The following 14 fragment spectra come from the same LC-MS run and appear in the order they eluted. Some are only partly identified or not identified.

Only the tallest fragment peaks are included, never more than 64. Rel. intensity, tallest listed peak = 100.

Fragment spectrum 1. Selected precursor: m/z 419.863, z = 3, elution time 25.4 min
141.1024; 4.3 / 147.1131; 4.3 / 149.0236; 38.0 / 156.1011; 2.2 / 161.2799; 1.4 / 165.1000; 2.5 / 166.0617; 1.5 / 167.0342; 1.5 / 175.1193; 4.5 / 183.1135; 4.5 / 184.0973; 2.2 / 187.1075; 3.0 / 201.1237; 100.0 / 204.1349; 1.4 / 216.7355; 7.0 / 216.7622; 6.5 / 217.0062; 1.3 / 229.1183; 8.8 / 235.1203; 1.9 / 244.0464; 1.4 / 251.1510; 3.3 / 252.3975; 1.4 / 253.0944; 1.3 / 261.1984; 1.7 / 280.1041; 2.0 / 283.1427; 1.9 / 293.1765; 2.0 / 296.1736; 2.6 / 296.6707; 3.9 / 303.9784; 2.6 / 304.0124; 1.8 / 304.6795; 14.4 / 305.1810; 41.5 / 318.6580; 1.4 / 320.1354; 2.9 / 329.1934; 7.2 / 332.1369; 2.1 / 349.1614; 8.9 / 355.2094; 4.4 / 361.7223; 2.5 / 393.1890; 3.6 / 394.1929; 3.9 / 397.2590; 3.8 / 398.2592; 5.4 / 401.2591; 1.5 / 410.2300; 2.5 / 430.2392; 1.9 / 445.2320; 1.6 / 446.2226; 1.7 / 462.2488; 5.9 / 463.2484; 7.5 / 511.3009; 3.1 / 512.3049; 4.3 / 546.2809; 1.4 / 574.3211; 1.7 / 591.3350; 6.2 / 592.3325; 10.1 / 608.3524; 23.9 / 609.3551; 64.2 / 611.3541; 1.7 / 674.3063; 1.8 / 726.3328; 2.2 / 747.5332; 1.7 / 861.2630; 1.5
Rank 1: no peptide assigned

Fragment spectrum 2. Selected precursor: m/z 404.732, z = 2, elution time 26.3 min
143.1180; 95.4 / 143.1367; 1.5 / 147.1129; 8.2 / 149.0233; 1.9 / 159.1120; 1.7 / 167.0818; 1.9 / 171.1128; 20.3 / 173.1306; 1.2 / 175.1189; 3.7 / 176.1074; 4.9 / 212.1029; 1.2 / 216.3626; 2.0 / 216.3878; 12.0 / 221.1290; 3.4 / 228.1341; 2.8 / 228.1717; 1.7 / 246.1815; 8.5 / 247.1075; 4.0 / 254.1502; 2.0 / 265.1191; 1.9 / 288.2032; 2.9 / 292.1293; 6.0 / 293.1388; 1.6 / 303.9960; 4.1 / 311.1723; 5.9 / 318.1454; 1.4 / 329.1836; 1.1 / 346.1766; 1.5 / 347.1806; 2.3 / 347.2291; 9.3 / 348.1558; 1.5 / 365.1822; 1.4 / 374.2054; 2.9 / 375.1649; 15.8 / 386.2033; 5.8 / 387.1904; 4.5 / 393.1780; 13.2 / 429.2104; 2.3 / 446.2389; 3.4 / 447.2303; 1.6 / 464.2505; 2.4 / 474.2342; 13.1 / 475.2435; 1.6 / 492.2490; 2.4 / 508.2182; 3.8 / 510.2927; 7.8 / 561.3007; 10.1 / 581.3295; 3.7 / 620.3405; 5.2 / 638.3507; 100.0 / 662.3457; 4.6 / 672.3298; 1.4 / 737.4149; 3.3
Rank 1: VAQYTVK, moderate
Peak annotations: 147.1129 is y1, 246.1815 is y2, 347.2291 is y3, 510.2927 is y4, 638.3507 is y5, 171.1128 is b2, 662.3457 is b6, 228.1717 is y2-H2O, 620.3405 is y5-H2O, 143.1180 is a2, 247.1075 is internal YT-H2O, 265.1191 is internal YT, 292.1293 is internal QY, 375.1649 is internal QYT-H2O, 393.1780 is internal QYT, 492.2490 is internal QYTV

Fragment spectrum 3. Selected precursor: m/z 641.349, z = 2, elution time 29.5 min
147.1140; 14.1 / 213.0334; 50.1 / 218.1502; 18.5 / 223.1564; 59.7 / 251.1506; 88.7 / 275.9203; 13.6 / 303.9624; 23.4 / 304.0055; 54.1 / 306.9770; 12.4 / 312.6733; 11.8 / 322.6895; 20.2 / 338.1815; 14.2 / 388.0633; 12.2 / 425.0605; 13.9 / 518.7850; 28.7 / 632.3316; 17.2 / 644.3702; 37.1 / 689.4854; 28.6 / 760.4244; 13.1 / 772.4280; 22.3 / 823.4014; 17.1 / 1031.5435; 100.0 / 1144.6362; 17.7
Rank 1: HLSASVNNLQAK, strong
Molecular formula: C54H92N18O18
Organism: Danio rerio
Peak annotations: 147.1140 is y1, 218.1502 is y2, 1031.5435 is y10, 1144.6362 is y11, 251.1506 is b2, 338.1815 is b3, 823.4014 is b8, 223.1564 is a2, 632.3316 is prec-H2O++

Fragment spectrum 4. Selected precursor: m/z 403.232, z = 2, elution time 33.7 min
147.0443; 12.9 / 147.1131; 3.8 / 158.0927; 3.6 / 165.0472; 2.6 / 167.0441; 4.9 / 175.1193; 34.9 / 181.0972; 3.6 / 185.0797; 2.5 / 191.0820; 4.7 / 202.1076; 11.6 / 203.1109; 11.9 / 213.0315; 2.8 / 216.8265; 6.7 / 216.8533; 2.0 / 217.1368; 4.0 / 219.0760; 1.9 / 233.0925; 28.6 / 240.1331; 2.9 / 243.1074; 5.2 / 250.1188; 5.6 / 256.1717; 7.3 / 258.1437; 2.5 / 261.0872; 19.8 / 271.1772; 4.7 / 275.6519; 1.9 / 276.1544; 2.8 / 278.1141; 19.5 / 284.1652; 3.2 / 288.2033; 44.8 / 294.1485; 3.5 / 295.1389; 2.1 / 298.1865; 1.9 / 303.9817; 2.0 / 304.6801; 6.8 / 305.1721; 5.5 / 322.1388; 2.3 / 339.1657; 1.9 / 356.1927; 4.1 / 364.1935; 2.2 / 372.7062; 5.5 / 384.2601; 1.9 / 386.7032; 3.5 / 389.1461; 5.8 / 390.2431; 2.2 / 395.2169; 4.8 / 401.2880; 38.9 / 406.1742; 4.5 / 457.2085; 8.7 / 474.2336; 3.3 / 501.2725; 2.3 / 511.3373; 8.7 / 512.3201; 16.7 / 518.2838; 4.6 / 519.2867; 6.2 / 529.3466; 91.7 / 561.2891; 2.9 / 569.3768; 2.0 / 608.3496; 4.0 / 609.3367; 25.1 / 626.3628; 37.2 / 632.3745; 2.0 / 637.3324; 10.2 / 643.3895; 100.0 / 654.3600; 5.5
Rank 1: unidentified

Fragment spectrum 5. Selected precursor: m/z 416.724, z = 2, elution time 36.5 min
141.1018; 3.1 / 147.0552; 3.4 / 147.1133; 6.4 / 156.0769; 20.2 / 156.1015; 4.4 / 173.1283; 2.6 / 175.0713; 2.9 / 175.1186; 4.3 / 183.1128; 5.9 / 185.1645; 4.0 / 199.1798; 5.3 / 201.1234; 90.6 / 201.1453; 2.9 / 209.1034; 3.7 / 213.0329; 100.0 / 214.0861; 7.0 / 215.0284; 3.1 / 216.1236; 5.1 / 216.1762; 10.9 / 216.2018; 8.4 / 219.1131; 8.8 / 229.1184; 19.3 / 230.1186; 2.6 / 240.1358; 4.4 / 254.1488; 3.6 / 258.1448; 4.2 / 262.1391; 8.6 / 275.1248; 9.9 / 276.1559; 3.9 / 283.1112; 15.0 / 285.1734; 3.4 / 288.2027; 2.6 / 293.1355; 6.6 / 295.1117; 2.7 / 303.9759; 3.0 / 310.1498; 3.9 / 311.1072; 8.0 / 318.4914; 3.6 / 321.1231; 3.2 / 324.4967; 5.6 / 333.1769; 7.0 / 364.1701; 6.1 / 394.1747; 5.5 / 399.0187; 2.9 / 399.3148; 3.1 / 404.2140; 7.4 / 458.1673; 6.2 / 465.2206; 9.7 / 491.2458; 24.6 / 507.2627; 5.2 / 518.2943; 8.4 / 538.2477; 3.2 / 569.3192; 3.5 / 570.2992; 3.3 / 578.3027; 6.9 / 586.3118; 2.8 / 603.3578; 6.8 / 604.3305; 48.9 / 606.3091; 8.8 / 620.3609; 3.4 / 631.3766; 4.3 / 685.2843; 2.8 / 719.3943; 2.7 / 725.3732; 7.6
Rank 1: DILSAADK, strong
Molecular formula: C35H61N9O14
Organism: Danio rerio
Peak annotations: 147.1133 is y1, 262.1391 is y2, 333.1769 is y3, 404.2140 is y4, 491.2458 is y5, 604.3305 is y6, 229.1184 is b2, 201.1234 is a2

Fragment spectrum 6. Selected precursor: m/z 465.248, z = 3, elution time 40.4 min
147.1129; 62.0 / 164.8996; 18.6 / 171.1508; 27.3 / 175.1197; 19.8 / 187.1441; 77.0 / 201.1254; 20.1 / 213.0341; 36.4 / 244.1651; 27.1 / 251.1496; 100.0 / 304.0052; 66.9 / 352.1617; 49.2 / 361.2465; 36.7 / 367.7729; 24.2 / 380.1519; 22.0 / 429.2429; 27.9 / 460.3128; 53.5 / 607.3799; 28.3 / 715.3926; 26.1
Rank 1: unassigned

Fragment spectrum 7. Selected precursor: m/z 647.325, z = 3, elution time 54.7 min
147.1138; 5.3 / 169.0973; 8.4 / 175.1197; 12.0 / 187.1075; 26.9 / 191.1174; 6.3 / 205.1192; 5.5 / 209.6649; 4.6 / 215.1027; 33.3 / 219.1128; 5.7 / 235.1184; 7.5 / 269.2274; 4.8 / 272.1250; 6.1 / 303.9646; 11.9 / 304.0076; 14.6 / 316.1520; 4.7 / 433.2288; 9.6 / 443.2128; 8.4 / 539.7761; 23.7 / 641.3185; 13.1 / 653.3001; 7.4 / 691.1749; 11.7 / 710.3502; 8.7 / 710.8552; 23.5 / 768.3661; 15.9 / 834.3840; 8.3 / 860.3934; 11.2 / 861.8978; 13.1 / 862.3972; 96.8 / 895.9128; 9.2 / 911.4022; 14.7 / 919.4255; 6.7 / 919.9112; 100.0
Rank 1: unknown

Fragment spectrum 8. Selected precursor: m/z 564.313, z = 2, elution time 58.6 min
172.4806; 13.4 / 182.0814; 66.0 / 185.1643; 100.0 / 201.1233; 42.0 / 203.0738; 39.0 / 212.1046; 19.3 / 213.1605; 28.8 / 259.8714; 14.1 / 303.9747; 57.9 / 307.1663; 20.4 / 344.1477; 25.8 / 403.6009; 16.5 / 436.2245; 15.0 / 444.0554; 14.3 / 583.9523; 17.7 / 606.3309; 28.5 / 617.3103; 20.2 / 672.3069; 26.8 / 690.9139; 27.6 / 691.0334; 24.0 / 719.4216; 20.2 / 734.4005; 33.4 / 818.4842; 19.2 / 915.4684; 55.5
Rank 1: unknown

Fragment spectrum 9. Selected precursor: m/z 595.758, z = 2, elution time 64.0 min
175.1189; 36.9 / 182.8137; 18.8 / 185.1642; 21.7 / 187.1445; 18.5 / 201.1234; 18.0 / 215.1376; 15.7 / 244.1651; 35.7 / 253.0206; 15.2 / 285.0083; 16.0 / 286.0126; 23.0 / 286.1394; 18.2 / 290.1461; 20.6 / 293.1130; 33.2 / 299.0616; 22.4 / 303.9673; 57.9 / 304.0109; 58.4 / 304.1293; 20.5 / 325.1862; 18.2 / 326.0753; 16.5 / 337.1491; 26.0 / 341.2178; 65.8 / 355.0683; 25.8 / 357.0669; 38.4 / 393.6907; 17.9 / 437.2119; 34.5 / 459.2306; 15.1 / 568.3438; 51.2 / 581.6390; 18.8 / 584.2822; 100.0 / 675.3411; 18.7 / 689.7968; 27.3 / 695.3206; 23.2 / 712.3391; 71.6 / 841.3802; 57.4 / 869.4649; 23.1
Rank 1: EGYEQFFDR, very strong
Molecular formula: C54H71N13O18
Peak annotations: 175.1189 is y1, 290.1461 is y2, 437.2119 is y3, 584.2822 is y4, 712.3391 is y5, 841.3802 is y6, 695.3206 is y5-NH3

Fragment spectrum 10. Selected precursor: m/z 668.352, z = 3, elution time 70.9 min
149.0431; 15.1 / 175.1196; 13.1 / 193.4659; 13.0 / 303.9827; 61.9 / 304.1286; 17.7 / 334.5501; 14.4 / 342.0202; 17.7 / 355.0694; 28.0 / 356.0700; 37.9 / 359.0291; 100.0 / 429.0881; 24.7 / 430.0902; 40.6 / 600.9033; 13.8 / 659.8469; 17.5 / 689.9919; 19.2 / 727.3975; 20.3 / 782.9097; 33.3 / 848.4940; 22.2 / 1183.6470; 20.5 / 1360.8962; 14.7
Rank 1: none found

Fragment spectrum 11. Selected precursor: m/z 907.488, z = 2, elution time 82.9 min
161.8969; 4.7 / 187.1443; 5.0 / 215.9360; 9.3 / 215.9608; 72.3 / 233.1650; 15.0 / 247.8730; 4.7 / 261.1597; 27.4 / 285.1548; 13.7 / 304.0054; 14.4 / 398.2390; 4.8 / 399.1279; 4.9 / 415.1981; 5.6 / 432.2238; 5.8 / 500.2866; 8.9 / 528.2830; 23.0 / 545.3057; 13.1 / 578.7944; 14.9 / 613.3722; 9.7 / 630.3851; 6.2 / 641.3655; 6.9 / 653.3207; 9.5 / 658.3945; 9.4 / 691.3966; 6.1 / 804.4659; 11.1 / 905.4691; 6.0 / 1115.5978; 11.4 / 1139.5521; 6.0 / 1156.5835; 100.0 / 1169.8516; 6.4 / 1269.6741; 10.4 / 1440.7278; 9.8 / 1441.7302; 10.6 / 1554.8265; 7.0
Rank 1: IFIGNLPQQAEVDELK, strong
Molecular formula: C82H132N20O26
Organism: Danio rerio
Peak annotations: 1156.5835 is y10, 578.7944 is y10++, 1269.6741 is y11, 1440.7278 is y13, 261.1597 is b2, 545.3057 is b5, 658.3945 is b6, 1139.5521 is y10-NH3, 528.2830 is b5-NH3, 641.3655 is b6-NH3, 233.1650 is a2, 285.1548 is internal IGN, 398.2390 is internal IGNL, 432.2238 is internal FIGN, 653.3207 is internal PQQAEV, 1441.7302 is y13 isotope

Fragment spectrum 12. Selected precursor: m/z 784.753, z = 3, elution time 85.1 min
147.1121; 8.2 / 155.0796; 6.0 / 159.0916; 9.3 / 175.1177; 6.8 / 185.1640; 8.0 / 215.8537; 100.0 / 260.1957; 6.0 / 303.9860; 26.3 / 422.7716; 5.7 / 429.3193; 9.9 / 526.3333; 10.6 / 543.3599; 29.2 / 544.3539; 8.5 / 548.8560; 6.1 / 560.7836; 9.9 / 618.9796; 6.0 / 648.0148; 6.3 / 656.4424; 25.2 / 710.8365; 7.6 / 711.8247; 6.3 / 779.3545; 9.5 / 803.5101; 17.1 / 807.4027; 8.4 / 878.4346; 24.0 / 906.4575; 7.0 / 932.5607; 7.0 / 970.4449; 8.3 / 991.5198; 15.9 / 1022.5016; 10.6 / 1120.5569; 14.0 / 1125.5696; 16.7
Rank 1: unassigned

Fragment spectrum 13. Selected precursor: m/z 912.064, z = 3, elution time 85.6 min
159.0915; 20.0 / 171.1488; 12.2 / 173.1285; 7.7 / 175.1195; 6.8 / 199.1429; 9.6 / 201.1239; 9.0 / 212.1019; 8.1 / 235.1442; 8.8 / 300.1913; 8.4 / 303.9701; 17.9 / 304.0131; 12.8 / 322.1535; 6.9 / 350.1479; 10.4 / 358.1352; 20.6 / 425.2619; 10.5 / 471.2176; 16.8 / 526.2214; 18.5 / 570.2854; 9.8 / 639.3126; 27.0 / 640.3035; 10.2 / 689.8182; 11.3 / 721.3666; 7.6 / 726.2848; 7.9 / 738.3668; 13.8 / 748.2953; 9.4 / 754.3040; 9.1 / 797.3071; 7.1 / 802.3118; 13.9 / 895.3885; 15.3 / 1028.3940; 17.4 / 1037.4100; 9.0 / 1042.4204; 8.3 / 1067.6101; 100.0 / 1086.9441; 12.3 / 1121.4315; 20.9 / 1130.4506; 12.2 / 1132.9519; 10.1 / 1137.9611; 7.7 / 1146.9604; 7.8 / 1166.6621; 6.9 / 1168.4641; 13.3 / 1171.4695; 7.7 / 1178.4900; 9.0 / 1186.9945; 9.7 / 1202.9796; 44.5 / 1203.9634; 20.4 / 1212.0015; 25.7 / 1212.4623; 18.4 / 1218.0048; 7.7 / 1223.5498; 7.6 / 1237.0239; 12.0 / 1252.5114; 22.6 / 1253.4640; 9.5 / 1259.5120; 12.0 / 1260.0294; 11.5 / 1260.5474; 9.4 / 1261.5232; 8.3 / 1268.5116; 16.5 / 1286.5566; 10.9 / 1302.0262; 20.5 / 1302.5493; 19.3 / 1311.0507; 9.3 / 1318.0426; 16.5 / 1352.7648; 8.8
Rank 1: unidentified

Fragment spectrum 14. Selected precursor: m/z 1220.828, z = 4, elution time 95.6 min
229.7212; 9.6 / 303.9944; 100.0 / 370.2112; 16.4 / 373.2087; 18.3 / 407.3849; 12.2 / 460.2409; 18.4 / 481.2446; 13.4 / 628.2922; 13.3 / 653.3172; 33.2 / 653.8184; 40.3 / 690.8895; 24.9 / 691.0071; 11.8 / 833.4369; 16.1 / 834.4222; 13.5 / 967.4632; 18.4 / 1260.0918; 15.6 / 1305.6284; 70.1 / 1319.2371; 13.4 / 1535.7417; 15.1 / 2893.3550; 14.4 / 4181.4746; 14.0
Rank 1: unassigned

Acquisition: Organism(s): Danio rerio. Proteolysis: trypsin. Acquired on Q Exactive HF with HCD.